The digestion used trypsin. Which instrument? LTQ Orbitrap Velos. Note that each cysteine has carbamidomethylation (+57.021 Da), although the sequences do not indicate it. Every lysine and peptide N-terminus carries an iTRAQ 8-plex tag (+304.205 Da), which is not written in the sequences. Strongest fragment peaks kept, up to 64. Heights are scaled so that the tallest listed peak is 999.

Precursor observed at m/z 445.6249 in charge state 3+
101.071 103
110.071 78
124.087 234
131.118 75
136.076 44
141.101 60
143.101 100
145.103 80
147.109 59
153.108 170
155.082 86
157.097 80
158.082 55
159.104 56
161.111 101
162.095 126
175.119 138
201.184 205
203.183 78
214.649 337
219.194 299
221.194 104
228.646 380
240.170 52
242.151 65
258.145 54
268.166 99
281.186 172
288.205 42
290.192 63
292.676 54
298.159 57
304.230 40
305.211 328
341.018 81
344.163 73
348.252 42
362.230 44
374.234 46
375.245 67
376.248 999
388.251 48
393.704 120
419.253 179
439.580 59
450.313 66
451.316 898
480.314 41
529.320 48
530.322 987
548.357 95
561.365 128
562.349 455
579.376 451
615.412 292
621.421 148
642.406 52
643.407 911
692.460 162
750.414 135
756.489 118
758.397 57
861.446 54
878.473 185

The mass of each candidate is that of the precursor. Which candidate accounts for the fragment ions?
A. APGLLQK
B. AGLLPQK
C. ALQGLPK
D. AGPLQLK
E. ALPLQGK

The answer is A.

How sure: confident
Peaks accounted for: 101.07 imm(Q) | 155.08 int(PG) | 242.15 int(LQ) | 268.17 int(PGL) | 290.19 y(2)++ | 305.21 intact tag | 348.25 a(1) | 376.25 b(1) | 451.32 y(1) | 480.31 y(6)++ | 530.32 b(3) | 561.37 y(2)-H2O | 562.35 y(2)-NH3 | 579.38 y(2) | 615.41 a(4) | 643.41 b(4) | 692.46 y(3) | 756.49 b(5)